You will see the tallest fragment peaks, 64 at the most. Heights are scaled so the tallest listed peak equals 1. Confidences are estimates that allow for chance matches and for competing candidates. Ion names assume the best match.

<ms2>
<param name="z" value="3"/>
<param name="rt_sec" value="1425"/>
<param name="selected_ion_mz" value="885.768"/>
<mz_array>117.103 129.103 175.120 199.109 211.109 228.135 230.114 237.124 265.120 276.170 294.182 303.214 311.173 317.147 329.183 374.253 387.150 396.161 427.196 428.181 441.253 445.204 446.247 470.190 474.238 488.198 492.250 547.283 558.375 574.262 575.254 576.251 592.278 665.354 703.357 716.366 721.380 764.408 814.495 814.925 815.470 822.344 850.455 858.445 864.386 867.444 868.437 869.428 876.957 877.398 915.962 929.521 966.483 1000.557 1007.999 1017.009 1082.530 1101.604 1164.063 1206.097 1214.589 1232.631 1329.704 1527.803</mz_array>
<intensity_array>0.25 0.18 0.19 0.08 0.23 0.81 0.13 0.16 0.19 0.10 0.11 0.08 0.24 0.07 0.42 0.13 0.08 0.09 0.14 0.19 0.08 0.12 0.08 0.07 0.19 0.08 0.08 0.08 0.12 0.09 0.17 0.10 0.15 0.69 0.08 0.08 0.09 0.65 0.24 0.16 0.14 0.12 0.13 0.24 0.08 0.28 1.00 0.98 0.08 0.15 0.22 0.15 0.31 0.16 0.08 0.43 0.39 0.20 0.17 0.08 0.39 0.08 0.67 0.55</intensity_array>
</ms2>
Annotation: b2 228.14; y12²⁺ 665.35; y12 1329.70; y14²⁺ 764.41; y14 1527.80; y19²⁺ 1017.01; b3 329.18; y22²⁺ 1214.59; y20²⁺ 1082.53; y18²⁺ 966.48; y7 814.50; b3-H2O 311.17; y16²⁺ 858.45; b2-NH3 211.11; y17²⁺ 915.96; y10 1101.60; y1 175.12; TY internal 265.12; b4-H2O 474.24; y21²⁺ 1164.06; y9 1000.56; TY-CO internal 237.12; y15²⁺ 814.93; y8 929.52; QT internal 230.11; y3 374.25; y5 558.38; TYM internal 396.16; y19-H2O²⁺ 1008.00; b4 492.25; TP internal 199.11; y2 303.21
Top candidate: VQTYMTTDSTPTPMTADQQALAKR [confident, 99%]
Intensity explained: 62%
Cleavages seen: 18 of 23
Protein: HD domain/sensory box protein (DVU_1020, Q72DA9)
Taxon: Nitratidesulfovibrio vulgaris
Precursor neutral mass: 2654.282 Da
Residues the ladder does not order: V1-Q2, P11-T12, P13-M14, A20-L21

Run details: The study's record names Nitratidesulfovibrio vulgaris str. Hildenborough and Methanococcus maripaludis S2. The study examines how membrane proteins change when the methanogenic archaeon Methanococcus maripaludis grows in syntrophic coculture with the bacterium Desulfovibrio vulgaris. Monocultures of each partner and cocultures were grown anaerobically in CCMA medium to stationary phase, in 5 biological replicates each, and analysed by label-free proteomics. Recorded for this sample: material: whole cells; medium: CCMA medium, anaerobic, 37 °C; time: stationary phase. Digested with trypsin. Which instrument and fragmentation? Orbitrap Exploris 480 and HCD.